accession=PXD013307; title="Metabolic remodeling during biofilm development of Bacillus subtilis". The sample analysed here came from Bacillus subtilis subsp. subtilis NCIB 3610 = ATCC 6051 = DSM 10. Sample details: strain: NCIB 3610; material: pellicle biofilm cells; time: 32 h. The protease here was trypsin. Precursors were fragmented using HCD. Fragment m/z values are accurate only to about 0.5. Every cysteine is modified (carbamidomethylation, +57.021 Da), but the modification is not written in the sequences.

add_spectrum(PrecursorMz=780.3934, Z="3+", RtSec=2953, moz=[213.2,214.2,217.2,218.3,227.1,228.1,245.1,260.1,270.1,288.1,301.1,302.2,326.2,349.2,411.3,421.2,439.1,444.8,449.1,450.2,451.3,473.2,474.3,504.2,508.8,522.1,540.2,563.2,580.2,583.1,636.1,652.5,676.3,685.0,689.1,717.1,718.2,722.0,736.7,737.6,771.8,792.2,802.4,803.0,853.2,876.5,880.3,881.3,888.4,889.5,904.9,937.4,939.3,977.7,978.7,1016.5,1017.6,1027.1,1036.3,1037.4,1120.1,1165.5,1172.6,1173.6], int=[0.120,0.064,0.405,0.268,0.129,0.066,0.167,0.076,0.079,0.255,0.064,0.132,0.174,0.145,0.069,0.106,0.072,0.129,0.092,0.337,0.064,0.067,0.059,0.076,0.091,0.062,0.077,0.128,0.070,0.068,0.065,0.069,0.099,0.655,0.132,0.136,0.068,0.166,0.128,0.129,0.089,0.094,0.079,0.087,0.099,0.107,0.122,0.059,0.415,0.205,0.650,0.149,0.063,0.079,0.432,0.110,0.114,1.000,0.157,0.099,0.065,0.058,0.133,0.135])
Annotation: 349.2 = y3 +MAK, 450.2 = y4 +T, 563.2 = y5 +I, 676.3 = y6 +I, 888.4 = y8 +PD, 444.8 = y8(2+), 1016.5 = y9 +K, 508.8 = y9(2+), 1172.6 = y11 +GV, 736.7 = y13(2+) +HY, 802.4 = y14(2+) +M, 904.9 = y16(2+) +GF, 685.0 = y18(3+) +PF, 288.1 = b3 +TGE, 1017.6 = y18-H2O(2+), 270.1 = b3-H2O, 260.1 = a3, 504.2 = a5, 451.3 = y4 13C, 889.5 = y8 13C
What it could be:
  TGEPFGFMHYGVKPDIITMAK, probability 99%
Modified residues: none | Theoretical neutral mass: 2338.1490 Da | Matched intensity: 40% | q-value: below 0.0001 | Protein match: Uncharacterized aminotransferase YhxA (yhxA, P33189) | Residues: 263-283 | Protein's organism: Bacillus subtilis | Measured neutral mass: 2338.158 Da | Residues whose order the peaks leave open: T1-E3, P4-F5, G6-F7, H9-Y10, G11-V12, P14-D15, M19-K21